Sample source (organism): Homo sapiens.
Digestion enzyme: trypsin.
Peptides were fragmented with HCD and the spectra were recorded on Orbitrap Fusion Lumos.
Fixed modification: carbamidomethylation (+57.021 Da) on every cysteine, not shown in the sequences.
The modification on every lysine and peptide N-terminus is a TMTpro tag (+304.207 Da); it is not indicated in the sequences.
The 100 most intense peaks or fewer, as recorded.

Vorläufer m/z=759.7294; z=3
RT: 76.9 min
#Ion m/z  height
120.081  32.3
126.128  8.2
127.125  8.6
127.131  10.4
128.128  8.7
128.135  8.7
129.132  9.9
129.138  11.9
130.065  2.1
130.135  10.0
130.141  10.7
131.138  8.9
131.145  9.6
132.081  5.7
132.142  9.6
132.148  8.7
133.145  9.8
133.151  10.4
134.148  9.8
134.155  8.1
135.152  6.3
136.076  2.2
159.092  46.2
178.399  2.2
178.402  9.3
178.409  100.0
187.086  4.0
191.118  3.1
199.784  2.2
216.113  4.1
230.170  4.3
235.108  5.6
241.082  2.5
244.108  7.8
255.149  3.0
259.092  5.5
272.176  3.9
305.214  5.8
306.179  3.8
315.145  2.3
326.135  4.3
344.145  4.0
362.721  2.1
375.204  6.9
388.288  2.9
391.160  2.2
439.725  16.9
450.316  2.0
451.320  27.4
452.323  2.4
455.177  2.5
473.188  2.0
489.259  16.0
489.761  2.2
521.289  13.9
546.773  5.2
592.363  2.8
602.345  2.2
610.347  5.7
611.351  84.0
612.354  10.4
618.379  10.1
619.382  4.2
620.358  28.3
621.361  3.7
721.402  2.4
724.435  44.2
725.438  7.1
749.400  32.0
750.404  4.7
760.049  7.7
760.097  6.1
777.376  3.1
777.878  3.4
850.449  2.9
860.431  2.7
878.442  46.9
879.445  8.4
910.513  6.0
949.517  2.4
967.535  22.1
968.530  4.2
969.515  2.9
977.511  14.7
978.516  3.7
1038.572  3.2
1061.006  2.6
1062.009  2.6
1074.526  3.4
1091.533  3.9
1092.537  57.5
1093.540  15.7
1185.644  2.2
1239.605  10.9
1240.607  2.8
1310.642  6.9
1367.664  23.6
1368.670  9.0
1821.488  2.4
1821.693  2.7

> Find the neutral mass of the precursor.
2276.166 Da. Working: subtract the proton mass 1.00728 from the m/z, then multiply by 3.

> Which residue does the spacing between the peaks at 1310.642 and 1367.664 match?
Measured gap 57.022 versus residue mass 57.021: a match to glycine (G).

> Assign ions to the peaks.
451.32 (y1 +K), 611.35 (y2 +C), 306.18 (y2^2+), 724.44 (y3 +L), 362.72 (y3^2+), 910.51 (y4 +W), 967.54 (y5 +G), 1038.57 (y6 +A), 1185.64 (y7 +F), 521.29 (b2 +SE), 620.36 (b3 +V), 749.40 (b4 +E), 878.44 (b5 +E), 977.51 (b6 +V), 1092.54 (b7 +D), 1239.61 (b8 +F), 1310.64 (b9 +A), 1367.66 (b10 +G), 602.35 (b3-18), 860.43 (b5-18), 1074.53 (b7-18), 592.36 (a3), 721.40 (a4), 850.45 (a5), 949.52 (a6), 216.11 (GW-28 internal), 241.08 (EE-18 internal), 244.11 (GW internal), 259.09 (EE internal), 315.15 (AGW internal), 326.14 (EVD-18 internal), 344.15 (EVD internal), 391.16 (DFAG internal), 473.19 (EEVD internal), 120.08 (immonium F), 159.09 (immonium W), 305.21 (tag ion), 126.13 (reporter), 127.13 (reporter), 127.13 (reporter), 128.13 (reporter), 128.14 (reporter), 129.13 (reporter), 129.14 (reporter), 130.14 (reporter), 130.14 (reporter), 131.14 (reporter), 131.15 (reporter), 132.14 (reporter), 132.15 (reporter), 133.15 (reporter), 133.15 (reporter), 134.15 (reporter), 134.16 (reporter), 135.15 (reporter), 452.32 (y1 iso1), 612.35 (y2 iso1), 621.36 (b3 iso1), 725.44 (y3 iso1), 750.40 (b4 iso1), 879.45 (b5 iso1), 968.53 (y5 iso1), 978.52 (b6 iso1), 1093.54 (b7 iso1), 1240.61 (b8 iso1), 1368.67 (b10 iso1)

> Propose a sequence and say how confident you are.
SEVEEVDFAGWLCK
Est. probability: 0.99
Alternatives: n/a

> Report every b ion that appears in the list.
b2, b3, b4, b5, b6, b7, b8, b9 and b10.